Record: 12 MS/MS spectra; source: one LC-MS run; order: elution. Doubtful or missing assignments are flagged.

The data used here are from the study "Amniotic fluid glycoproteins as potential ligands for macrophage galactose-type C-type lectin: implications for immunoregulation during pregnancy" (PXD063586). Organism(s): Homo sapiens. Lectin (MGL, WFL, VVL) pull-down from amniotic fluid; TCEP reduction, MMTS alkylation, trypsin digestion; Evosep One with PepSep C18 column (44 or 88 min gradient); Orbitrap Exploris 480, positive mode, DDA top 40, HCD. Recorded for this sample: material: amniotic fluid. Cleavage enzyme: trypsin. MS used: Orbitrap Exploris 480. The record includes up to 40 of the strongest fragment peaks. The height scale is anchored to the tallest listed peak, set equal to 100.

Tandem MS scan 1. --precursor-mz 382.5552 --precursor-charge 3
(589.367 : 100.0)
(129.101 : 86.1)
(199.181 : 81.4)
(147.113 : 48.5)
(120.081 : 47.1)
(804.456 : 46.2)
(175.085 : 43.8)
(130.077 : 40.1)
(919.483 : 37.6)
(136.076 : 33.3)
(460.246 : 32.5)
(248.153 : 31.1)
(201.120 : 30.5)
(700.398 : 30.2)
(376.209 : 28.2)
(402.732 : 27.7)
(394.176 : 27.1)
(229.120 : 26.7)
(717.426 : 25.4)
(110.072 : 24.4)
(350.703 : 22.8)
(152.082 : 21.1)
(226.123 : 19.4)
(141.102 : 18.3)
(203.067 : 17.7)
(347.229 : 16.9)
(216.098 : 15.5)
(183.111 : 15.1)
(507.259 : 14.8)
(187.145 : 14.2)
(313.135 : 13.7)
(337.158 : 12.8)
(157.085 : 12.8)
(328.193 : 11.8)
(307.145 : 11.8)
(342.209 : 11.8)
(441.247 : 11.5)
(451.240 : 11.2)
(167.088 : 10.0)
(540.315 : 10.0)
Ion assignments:
y1: 147.113
y3: 347.229
y5: 589.367
y6: 717.426
y7: 804.456
y7 2+: 402.732
y8: 919.483
y8 2+: 460.246
y1-H2O: 129.101
y6-NH3: 700.398
y6-NH3 2+: 350.703
y8-H2O 2+: 451.240
a2: 199.181
DS internal: 203.067
SQ internal: 216.098
LD internal: 229.120
Best hit: LLDSQGK[Carbamidomethyl]VTK
Assignment confidence: leaning

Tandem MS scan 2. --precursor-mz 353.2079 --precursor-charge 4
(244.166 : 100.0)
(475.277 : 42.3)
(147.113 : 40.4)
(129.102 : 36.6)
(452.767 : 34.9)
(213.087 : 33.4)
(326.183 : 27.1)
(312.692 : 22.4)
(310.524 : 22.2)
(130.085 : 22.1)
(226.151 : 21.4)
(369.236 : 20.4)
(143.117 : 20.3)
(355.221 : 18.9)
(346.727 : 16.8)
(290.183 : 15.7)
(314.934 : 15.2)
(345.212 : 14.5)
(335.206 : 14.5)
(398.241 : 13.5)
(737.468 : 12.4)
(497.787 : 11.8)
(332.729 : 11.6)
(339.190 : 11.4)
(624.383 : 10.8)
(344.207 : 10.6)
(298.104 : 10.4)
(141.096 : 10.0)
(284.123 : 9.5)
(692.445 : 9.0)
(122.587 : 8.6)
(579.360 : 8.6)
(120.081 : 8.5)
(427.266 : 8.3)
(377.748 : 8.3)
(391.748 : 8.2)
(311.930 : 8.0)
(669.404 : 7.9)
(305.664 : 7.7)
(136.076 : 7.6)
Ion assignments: no ion series assigned
Best hit: no reliable match

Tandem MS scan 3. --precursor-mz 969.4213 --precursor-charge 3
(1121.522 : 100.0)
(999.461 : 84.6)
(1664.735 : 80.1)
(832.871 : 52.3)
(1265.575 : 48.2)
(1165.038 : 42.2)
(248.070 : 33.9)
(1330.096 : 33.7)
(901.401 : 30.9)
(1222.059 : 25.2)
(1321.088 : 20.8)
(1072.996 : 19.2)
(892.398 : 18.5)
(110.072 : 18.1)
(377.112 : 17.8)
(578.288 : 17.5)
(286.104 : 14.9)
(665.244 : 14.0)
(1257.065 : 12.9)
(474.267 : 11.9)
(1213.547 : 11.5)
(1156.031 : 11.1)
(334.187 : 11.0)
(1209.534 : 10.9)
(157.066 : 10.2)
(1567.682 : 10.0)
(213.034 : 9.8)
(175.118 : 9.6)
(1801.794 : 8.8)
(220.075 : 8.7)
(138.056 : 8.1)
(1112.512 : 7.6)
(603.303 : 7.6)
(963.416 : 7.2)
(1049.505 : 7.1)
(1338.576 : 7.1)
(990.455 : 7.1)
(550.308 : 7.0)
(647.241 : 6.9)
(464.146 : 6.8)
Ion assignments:
y1: 175.118
y4: 474.267
y5: 603.303
y8: 1049.505
y9: 1209.534
y10: 1338.576
y13: 1567.682
y14: 1664.735
y14 2+: 832.871
y15: 1801.794
y15 2+: 901.401
y17 2+: 999.461
y18 2+: 1072.996
y19 2+: 1121.522
y20 2+: 1165.038
y21 2+: 1222.059
y22 2+: 1265.575
y23 2+: 1330.096
b2: 248.070
b3: 377.112
b4: 464.146
y15-H2O 2+: 892.398
y17-H2O 2+: 990.455
y19-H2O 2+: 1112.512
y20-H2O 2+: 1156.031
y21-NH3 2+: 1213.547
y22-NH3 2+: 1257.065
y23-H2O 2+: 1321.088
a2: 220.075
parent-H2O 3+: 963.416
PVH internal: 334.187
imm H: 110.072
Best hit: SC[Carbamidomethyl]ESNSPFPVHPGTAEC[Carbamidomethyl]C[Carbamidomethyl]TK[Carbamidomethyl]EGLER
Assignment confidence: leaning

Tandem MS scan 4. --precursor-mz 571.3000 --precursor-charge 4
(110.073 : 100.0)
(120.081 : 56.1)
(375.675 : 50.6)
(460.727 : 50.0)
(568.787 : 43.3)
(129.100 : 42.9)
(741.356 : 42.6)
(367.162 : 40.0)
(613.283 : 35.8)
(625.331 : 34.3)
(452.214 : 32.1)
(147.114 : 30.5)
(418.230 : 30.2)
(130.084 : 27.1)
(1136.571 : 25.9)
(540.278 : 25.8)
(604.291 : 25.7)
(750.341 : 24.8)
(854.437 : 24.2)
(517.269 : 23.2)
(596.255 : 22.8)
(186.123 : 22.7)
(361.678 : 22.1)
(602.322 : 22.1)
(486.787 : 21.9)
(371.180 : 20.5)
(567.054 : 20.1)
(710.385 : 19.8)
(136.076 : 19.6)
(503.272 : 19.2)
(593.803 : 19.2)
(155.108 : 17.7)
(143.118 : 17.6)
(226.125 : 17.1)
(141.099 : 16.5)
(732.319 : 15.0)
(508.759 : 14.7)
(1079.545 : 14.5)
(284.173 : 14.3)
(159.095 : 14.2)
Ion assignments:
y1: 147.114
y4: 418.230
y6: 604.291
y7: 741.356
y7 2+: 371.180
y8: 854.437
y10: 1079.545
y10 2+: 540.278
y11: 1136.571
y11 2+: 568.787
y12 2+: 625.331
y14 2+: 710.385
b5: 613.283
b6: 750.341
b6 2+: 375.675
b8 2+: 460.727
b9 2+: 517.269
b11 2+: 602.322
b5-NH3: 596.255
b6-NH3 2+: 367.162
b8-NH3 2+: 452.214
b9-NH3 2+: 508.759
b11-NH3 2+: 593.803
imm H: 110.073
Best hit: [Delta:H(2)C(2)]-KAEEEHLGILGPQLHADVGDK
Assignment confidence: leaning

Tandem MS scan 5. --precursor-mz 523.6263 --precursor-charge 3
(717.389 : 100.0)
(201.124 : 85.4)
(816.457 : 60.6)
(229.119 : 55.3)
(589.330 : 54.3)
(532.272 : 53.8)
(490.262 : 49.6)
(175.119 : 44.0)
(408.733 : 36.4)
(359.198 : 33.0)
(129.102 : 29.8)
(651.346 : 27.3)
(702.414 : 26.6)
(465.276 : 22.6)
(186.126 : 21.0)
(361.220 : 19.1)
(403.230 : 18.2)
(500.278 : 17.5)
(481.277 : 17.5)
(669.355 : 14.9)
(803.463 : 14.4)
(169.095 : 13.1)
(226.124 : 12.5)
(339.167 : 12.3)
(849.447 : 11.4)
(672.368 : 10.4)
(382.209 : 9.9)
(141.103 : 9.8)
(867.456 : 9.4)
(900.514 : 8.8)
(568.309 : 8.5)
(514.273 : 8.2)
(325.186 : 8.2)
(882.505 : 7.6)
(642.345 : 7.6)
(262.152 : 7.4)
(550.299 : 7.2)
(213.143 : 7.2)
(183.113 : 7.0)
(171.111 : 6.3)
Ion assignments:
y1: 175.119
y2: 262.152
y3: 361.220
y4: 490.262
y5: 589.330
y6: 702.414
y7: 803.463
y8: 900.514
b3: 382.209
b4: 481.277
b5: 568.309
b6: 669.355
b8: 867.456
y8-H2O: 882.505
b5-H2O: 550.299
b6-H2O: 651.346
b8-H2O: 849.447
a1: 129.102
PQV internal: 325.186
Best hit: [Carbamidomethyl]-VPQVSTPTLVEVSR
Assignment confidence: leaning

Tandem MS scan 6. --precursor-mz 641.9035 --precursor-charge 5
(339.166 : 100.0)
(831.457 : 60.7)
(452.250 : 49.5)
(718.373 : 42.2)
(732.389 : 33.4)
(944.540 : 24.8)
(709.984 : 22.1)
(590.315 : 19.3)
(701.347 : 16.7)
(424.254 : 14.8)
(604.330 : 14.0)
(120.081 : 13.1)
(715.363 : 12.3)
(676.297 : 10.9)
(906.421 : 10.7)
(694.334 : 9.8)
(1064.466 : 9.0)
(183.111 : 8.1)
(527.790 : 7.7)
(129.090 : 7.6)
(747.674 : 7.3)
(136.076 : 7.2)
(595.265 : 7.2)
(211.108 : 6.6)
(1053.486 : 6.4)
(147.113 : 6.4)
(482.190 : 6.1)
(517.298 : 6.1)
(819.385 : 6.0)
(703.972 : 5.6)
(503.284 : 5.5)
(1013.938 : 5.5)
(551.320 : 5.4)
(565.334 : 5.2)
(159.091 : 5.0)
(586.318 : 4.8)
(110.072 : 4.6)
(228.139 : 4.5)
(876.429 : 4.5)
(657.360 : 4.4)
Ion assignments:
y6: 819.385
y7: 906.421
y8: 1053.486
y17 2+: 1013.938
y17 3+: 676.297
y18 2+: 1064.466
y18 3+: 709.984
y19 3+: 747.674
b5: 595.265
b6: 694.334
b11 2+: 590.315
b8-H2O: 876.429
imm H: 110.072
imm F: 120.081
imm Y: 136.076
imm W: 159.091
Best hit: C[Carbamidomethyl]SPHLVLSALTSDNH[Carbamidomethyl]GATYAFSGTHYWR
Assignment confidence: doubtful
Lower-ranked matches: C[Carbamidomethyl]SPHLVLSALTSD[Carbamidomethyl]NHGATYAFSGTHYWR [doubtful]

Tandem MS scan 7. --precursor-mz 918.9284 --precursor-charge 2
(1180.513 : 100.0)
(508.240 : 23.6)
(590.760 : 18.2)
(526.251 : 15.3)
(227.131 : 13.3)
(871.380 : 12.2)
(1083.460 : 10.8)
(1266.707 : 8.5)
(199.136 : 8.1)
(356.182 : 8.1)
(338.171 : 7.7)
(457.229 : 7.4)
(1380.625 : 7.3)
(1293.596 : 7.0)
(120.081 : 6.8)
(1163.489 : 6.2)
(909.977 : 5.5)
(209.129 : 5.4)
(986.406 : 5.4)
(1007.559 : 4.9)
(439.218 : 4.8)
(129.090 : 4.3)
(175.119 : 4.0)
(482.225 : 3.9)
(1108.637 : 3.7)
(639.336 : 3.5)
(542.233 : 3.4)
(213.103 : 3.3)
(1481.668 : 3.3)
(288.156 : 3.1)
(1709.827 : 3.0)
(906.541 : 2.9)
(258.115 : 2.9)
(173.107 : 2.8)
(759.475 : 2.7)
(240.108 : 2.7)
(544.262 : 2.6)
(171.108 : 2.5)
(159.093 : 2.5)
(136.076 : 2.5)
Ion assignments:
y1: 175.119
y6: 871.380
y7: 986.406
y8: 1083.460
y8 2+: 542.233
y9: 1180.513
y9 2+: 590.760
y10: 1293.596
y11: 1380.625
y12: 1481.668
b3: 356.182
b4: 457.229
b5: 544.262
y9-NH3: 1163.489
b2-H2O: 209.129
b3-H2O: 338.171
b4-H2O: 439.218
b5-H2O: 526.251
b6-H2O: 639.336
imm Y: 136.076
Best hit: [Delta:H(2)C(2)]-ISETSLPPDMYEC[Carbamidomethyl]LR
Assignment confidence: fairly confident
From protein: Lumican (LUM, P51884) | Location: 316-330 | Stretches of unproven order: I1-E3, M10-L14

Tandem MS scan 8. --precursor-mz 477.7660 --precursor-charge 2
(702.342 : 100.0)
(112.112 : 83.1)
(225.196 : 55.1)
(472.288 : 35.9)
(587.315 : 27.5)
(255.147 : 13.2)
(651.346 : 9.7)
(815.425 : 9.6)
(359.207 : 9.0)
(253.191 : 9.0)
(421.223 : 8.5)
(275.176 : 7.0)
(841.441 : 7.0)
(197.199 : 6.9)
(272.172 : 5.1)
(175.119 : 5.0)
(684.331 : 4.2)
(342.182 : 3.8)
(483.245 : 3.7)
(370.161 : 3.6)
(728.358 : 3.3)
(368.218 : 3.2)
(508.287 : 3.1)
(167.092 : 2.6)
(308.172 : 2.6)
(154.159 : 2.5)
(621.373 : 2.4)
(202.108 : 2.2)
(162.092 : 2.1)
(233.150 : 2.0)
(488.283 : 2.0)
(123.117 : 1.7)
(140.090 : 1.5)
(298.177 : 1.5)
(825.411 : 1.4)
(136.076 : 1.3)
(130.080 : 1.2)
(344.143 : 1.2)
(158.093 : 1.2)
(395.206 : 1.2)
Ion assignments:
y1: 175.119
y2: 272.172
y3: 359.207
y4: 472.288
y5: 587.315
y6: 702.342
y7: 815.425
b2: 253.191
b3: 368.218
b4: 483.245
y1-NH3: 158.093
y2-NH3: 255.147
y6-H2O: 684.331
a1: 112.112
a2: 225.196
LSP internal: 298.177
LDD internal: 344.143
Best hit: [Delta:H(2)C(2)]-ILDDLSPR
Assignment confidence: leaning

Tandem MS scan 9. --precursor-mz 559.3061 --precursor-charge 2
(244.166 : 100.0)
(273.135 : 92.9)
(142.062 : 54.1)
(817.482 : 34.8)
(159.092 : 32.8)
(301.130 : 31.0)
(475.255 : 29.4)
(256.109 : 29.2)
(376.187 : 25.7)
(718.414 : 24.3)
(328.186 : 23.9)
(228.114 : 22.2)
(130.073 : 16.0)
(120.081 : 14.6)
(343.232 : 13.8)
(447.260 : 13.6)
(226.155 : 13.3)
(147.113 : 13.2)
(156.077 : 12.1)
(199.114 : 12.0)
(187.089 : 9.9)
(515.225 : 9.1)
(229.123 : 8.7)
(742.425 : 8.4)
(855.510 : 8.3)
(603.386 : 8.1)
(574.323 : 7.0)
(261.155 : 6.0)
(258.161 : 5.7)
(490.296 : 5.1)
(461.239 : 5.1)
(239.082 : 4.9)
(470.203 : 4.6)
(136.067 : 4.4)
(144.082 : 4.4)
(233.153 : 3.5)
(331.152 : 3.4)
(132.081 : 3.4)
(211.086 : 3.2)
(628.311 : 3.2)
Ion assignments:
y1: 147.113
y2: 244.166
y3: 343.232
y5: 603.386
y6: 718.414
y7: 817.482
b2: 301.130
b4: 515.225
b5: 628.311
y2-H2O: 226.155
a2: 273.135
VDL internal: 328.186
DLF internal: 376.187
VDLF internal: 475.255
imm F: 120.081
imm W: 159.092
Best hit: [Carbamidomethyl]-GWVDLFVPK
Assignment confidence: leaning

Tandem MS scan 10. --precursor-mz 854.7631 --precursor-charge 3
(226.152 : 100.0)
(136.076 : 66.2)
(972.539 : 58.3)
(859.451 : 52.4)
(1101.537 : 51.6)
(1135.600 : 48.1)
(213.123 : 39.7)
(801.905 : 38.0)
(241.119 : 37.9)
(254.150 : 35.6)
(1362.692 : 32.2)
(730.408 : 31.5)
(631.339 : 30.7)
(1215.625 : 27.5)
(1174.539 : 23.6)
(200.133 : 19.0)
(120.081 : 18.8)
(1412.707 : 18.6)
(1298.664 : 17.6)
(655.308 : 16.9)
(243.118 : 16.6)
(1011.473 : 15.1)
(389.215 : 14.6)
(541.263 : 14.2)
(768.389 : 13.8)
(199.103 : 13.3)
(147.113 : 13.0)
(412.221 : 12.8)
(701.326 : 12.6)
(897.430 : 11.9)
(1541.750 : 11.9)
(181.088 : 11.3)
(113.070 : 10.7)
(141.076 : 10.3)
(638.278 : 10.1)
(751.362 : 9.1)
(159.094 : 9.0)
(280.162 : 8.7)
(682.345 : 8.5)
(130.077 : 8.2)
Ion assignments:
y1: 147.113
y5: 631.339
y6: 730.408
y7: 859.451
y8: 972.539
y9: 1135.600
y10: 1298.664
y11: 1412.707
y12: 1541.750
b2: 254.150
a1: 113.070
PTVN internal: 412.221
PTVNE internal: 541.263
PTVNEN internal: 655.308
imm Y: 136.076
Best hit: [Delta:H(2)C(2)]-NIPTVNENLENYYLEVNQLEK
Assignment confidence: leaning

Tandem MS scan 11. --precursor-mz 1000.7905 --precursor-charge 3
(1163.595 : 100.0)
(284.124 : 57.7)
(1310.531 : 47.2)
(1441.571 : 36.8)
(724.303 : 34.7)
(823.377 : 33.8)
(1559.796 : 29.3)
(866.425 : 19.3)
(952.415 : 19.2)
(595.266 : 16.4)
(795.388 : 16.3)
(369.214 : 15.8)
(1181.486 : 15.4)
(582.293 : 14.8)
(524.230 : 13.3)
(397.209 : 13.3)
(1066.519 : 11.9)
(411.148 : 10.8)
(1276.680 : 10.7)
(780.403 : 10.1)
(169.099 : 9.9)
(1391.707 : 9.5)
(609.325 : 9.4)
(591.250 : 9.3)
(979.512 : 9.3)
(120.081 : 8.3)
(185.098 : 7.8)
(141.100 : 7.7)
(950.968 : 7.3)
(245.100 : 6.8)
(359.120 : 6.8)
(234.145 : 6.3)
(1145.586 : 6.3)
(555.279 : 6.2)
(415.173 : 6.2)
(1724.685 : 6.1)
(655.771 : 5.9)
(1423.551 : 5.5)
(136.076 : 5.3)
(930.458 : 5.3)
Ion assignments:
y2: 234.145
y5: 609.325
y7: 795.388
y8: 866.425
y9: 979.512
y11: 1163.595
y12: 1276.680
y13: 1391.707
y15: 1559.796
y15 2+: 780.403
b3: 411.148
b4: 524.230
b5: 595.266
b6: 724.303
b7: 823.377
b8: 952.415
b10: 1181.486
b10 2+: 591.250
b11: 1310.531
b11 2+: 655.771
b12: 1441.571
b15: 1724.685
y11-H2O: 1145.586
b12-H2O: 1423.551
PA internal: 169.099
PAD internal: 284.124
END internal: 359.120
PSLA internal: 369.214
PADL internal: 397.209
PSLAAD internal: 555.279
imm F: 120.081
Best hit: [Delta:H(2)C(2)]-SHC[Carbamidomethyl]IAEVENDEMPADLPSLAADFVESK
Assignment confidence: fairly confident
From protein: Albumin (ALB, P02768) | Location: 311-337 | Stretches of unproven order: S1-C3, N9-D10, P13-A14, P17-S18, A21-D22, F23-E25, S26-K27

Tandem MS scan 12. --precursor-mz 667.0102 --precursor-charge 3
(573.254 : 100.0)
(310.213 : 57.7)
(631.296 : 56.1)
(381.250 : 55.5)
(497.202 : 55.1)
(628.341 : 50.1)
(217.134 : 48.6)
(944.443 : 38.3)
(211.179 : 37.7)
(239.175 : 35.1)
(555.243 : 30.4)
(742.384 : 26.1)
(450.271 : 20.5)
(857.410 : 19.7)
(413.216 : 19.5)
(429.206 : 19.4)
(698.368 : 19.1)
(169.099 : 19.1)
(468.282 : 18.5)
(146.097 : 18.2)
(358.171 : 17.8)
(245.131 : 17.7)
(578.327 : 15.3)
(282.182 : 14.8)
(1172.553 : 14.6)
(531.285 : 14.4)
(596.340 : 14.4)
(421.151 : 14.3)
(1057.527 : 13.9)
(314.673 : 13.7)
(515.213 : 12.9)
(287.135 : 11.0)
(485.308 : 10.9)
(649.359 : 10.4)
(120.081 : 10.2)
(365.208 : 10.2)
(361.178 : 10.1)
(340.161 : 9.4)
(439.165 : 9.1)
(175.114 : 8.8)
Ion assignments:
y3: 361.178
y5: 531.285
y6: 628.341
y6 2+: 314.673
y7: 742.384
y8: 857.410
y8 2+: 429.206
y9: 944.443
y10: 1057.527
y11: 1172.553
b2: 245.131
b4: 413.216
y2-NH3: 287.135
a2: 217.134
PAL internal: 282.182
imm F: 120.081
Best hit: [Delta:H(2)C(2)]-AFPALTSLDLSDNPGLGER
Assignment confidence: leaning